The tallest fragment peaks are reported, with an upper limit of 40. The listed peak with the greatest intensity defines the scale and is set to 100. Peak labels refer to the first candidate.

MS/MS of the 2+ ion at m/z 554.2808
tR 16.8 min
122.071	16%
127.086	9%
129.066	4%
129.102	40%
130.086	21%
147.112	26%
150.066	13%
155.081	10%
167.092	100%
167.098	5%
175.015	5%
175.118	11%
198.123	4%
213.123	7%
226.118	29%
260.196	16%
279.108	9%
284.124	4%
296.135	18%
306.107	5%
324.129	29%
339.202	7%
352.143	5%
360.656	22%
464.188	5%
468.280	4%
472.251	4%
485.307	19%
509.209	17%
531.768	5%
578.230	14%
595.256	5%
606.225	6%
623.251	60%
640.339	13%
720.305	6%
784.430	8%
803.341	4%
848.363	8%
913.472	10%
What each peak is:
m/z 147.112: y(1) +K
m/z 260.196: y(2) +L
m/z 485.307: y(4) +PQ
m/z 784.430: y(7) +ANN
m/z 913.472: y(8) +E
m/z 324.129: b(2) +(+57.02)-HE
m/z 509.209: b(4) +AN
m/z 623.251: b(5) +N
m/z 720.305: b(6) +P
m/z 360.656: b(6)++
m/z 848.363: b(7) +Q
m/z 129.102: y(1)-H2O
m/z 130.086: y(1)-NH3
m/z 468.280: y(4)-NH3
m/z 606.225: b(5)-NH3
m/z 352.143: b(6)-NH3++
m/z 167.092: a(1)
m/z 296.135: a(2)
m/z 595.256: a(5)
m/z 198.123: int. PQ-CO
m/z 226.118: int. PQ
m/z 339.202: int. PQL
Peptide call: (+57.02)-HEANNPQLK
Probability: 0.50
Other contenders: H(+57.02)EANNPQLK, 0.40
The peaks do not settle the modification site.
From protein: Stress-induced-phosphoprotein 1 (STIP1, P31948); Location: 101-109; Species: Homo sapiens

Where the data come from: Source species: Homo sapiens. Experimental condition: strain: OCI-AML5; material: cells. The proteins underwent trypsin digestion. The spectra come from Q Exactive HF, and fragmentation was by HCD.